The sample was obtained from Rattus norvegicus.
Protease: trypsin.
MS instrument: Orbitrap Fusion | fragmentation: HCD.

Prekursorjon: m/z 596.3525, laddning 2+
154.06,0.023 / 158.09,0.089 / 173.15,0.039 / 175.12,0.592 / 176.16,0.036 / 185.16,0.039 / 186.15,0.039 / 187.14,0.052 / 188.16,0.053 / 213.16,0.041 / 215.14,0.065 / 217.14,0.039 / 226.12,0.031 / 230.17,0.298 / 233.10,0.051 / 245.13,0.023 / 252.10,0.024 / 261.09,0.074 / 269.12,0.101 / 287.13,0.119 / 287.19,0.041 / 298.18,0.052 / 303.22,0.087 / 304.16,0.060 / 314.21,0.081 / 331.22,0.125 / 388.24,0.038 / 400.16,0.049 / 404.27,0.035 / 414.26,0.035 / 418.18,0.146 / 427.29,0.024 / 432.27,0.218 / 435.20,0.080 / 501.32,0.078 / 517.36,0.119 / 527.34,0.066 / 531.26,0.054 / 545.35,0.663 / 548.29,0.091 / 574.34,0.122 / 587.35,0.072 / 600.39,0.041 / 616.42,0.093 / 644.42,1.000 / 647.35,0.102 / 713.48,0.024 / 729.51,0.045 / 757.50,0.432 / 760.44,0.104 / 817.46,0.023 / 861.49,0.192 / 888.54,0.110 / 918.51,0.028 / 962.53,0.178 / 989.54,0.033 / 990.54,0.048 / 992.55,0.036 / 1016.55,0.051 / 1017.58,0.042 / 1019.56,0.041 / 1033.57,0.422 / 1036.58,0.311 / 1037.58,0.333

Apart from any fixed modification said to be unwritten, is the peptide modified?
Yes, it bears a TMT 6/10/11-plex tag on the N-terminus.

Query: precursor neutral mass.
It comes to 1190.690 Da, via (m/z − 1.00728) × 2.

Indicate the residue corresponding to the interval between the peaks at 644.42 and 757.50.
The interval measures 113.08 and matches leucine or isoleucine (L/I), residue mass 113.08.

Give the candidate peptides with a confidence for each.
(+229.16)-TTLVIMER
Conf.: near certain, 99%

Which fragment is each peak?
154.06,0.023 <?> / 158.09,0.089 <y1-NH3> / 173.15,0.039 <?> / 175.12,0.592 <y1> / 176.16,0.036 <?> / 185.16,0.039 <LV-CO internal> / 186.15,0.039 <?> / 187.14,0.052 <TL-CO internal> / 188.16,0.053 <?> / 213.16,0.041 <LV internal> / 215.14,0.065 <TL internal> / 217.14,0.039 <IM-CO internal> / 226.12,0.031 <?> / 230.17,0.298 <intact tag> / 233.10,0.051 <ME-CO internal> / 245.13,0.023 <IM internal> / 252.10,0.024 <?> / 261.09,0.074 <ME internal> / 269.12,0.101 <?> / 287.13,0.119 <y2-NH3> / 287.19,0.041 <?> / 298.18,0.052 <?> / 303.22,0.087 <a1> / 304.16,0.060 <y2> / 314.21,0.081 <TLV internal> / 331.22,0.125 <b1> / 388.24,0.038 <?> / 400.16,0.049 <?> / 404.27,0.035 <a2> / 414.26,0.035 <b2-H2O> / 418.18,0.146 <y3-NH3> / 427.29,0.024 <TLVI internal> / 432.27,0.218 <b2> / 435.20,0.080 <y3> / 501.32,0.078 <?> / 517.36,0.119 <a3> / 527.34,0.066 <b3-H2O> / 531.26,0.054 <y4-NH3> / 545.35,0.663 <b3> / 548.29,0.091 <y4> / 574.34,0.122 <?> / 587.35,0.072 <precursor-H2O(2+)> / 600.39,0.041 <?> / 616.42,0.093 <a4> / 644.42,1.000 <b4> / 647.35,0.102 <y5> / 713.48,0.024 <?> / 729.51,0.045 <a5> / 757.50,0.432 <b5> / 760.44,0.104 <y6> / 817.46,0.023 <?> / 861.49,0.192 <y7> / 888.54,0.110 <b6> / 918.51,0.028 <?> / 962.53,0.178 <?> / 989.54,0.033 <?> / 990.54,0.048 <?> / 992.55,0.036 <?> / 1016.55,0.051 <?> / 1017.58,0.042 <b7> / 1019.56,0.041 <?> / 1033.57,0.422 <?> / 1036.58,0.311 <?> / 1037.58,0.333 <?>

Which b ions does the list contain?
b1, b2, b3, b4, b5, b6 and b7.

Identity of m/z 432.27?
Ion b2 is the peak at m/z 432.27: the first 2 residues (TT), charge 1+.

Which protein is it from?
Importin subunit beta-1 (Kpnb1, P52296), residues 549 to 556.

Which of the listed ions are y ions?
y1, y2, y3, y4, y5, y6 and y7.